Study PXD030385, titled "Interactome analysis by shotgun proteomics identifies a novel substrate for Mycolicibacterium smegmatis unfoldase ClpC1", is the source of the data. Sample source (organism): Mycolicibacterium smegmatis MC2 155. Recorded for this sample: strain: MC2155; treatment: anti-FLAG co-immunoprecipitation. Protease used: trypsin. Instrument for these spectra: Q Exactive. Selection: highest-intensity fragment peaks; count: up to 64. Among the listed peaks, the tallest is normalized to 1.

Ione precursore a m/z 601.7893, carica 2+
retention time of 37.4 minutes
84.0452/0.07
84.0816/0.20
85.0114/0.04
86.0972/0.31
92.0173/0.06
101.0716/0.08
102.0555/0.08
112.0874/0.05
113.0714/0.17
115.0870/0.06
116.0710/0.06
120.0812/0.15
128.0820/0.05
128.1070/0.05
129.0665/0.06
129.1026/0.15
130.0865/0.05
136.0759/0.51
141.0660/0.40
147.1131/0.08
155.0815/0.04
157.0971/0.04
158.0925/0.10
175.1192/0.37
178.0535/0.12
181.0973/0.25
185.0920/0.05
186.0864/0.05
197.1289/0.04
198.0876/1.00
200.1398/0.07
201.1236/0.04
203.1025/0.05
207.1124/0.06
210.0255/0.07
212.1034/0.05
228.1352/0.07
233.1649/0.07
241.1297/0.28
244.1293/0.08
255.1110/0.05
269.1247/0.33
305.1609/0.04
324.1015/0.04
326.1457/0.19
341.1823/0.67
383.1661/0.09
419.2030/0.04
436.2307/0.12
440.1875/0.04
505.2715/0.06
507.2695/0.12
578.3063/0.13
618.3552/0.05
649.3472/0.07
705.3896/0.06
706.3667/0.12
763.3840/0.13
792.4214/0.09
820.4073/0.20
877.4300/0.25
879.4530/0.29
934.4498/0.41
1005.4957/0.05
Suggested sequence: (+26.02)-GGGAGGGGGAAAGGFR
Confidence in the match: 90%
Close rivals: none
Mods: an acetaldehyde adduct on the N-terminus
Precursor error: +4.3 ppm
Explained intensity: 56%
Bonds covered: 13 of 15
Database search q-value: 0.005
Organism: Mycolicibacterium smegmatis
Precursor neutral mass: 1201.564 Da
Order not shown by the fragments: G13-F15
What each peak is:
b1	84.0452
int(GA-CO)	101.0716
imm(R-NH3)	112.0874
a2	113.0714
imm(F)	120.0812
int(GA)	129.0665
b2	141.0660
y1-NH3	158.0925
y1	175.1192
int(GGA)	186.0864
b3	198.0876
a4	241.1297
b4	269.1247
y2-NH3	305.1609
b5	326.1457
b6	383.1661
y4-NH3	419.2030
y4	436.2307
b7	440.1875
y5	507.2695
y6	578.3063
y7	649.3472
y8	706.3667
y9	763.3840
y10	820.4073
y11	877.4300
y12	934.4498
y13	1005.4957